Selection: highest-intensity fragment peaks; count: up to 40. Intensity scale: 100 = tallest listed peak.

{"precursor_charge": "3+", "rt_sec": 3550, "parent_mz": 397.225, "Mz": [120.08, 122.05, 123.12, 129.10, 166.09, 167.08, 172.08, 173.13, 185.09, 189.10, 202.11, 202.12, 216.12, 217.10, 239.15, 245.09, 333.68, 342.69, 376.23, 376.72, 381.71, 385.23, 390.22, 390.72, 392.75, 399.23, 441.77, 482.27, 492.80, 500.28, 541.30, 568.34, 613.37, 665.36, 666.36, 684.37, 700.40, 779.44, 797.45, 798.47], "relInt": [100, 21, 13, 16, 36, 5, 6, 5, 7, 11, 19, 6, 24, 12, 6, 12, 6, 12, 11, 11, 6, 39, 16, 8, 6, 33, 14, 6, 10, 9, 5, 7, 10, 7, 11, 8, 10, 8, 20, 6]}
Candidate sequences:
#1 KQKDPSLLNF | 0.90
Backbone bonds with an ion: 4 of 9 | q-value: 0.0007 | Source protein: Delta(14)-sterol reductase LBR (LBR, Q14739) | Position in protein: 234-243 | Order taken from the database: K1-D4, P5-S6, L8-N9
Fragment assignments: 120.08 -> b2-H2O++, 166.09 -> y1, 167.08 -> internal-PS-H2O, 185.09 -> internal-PS, 239.15 -> b2-H2O, 333.68 -> b6-H2O++, 342.69 -> b6++, 390.22 -> b7-H2O++, 390.72 -> b7-NH3++, 399.23 -> b7++, 482.27 -> b4-H2O, 500.28 -> b4, 666.36 -> b6-H2O, 684.37 -> b6, 779.44 -> b7-H2O, 797.45 -> b7

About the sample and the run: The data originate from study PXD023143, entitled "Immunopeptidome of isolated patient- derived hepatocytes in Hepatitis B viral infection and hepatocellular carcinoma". The sample comes from Homo sapiens. The sample: extract: HLA-I bound peptides (immunoprecipitation). Enzyme: none (no digestion step). Fragmentation was carried out by HCD, with Orbitrap Fusion Lumos as the instrument.